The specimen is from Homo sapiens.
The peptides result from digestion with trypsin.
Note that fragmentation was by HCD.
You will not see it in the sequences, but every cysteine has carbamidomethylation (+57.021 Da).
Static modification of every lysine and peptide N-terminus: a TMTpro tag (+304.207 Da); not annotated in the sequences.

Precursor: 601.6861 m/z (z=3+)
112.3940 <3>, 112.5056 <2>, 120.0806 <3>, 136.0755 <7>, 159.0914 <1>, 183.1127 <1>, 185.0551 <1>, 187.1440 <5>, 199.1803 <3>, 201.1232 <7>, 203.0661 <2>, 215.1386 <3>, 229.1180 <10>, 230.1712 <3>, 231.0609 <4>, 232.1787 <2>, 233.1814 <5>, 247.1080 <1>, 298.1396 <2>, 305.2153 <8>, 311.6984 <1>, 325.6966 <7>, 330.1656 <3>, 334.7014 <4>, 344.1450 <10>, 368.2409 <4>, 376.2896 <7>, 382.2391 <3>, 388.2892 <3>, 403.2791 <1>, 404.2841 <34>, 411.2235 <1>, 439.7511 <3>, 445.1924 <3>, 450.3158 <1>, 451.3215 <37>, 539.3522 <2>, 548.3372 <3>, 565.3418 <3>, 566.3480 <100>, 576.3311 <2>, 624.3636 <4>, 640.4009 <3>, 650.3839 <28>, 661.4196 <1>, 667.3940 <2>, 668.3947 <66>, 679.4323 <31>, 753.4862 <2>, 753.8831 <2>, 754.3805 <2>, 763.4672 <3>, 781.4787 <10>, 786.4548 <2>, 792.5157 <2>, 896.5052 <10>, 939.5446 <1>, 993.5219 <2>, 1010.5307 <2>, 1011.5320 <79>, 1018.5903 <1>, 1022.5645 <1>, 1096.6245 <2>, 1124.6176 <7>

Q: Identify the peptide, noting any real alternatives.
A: VYTIDDLIDK, probability 99%

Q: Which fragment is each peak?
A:
| m/z | ion |
|---|---|
| 136.0755 | Imm-Y |
| 187.1440 | TI-CO internal |
| 201.1232 | ID-CO internal |
| 203.0661 | DD-CO internal |
| 215.1386 | TI internal |
| 229.1180 | ID internal |
| 231.0609 | DD internal |
| 305.2153 | cleaved tag |
| 330.1656 | TID internal |
| 344.1450 | IDD internal |
| 376.2896 | a1 |
| 404.2841 | b1 |
| 445.1924 | TIDD internal |
| 451.3215 | y1 |
| 539.3522 | a2 |
| 548.3372 | y2-H2O |
| 566.3480 | y2 |
| 640.4009 | a3 |
| 650.3839 | b3-H2O |
| 661.4196 | y3-H2O |
| 668.3947 | b3 |
| 679.4323 | y3 |
| 753.4862 | a4 |
| 763.4672 | b4-H2O |
| 781.4787 | b4 |
| 792.5157 | y4 |
| 896.5052 | b5 |
| 993.5219 | b6-H2O |
| 1011.5320 | b6 |
| 1022.5645 | y6 |
| 1096.6245 | a7 |
| 1124.6176 | b7 |

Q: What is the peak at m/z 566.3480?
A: The m/z 566.3480 peak is y2, meaning the last 2 residues (DK), charge 1+.

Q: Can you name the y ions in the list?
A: y1, y2, y3, y4 and y6.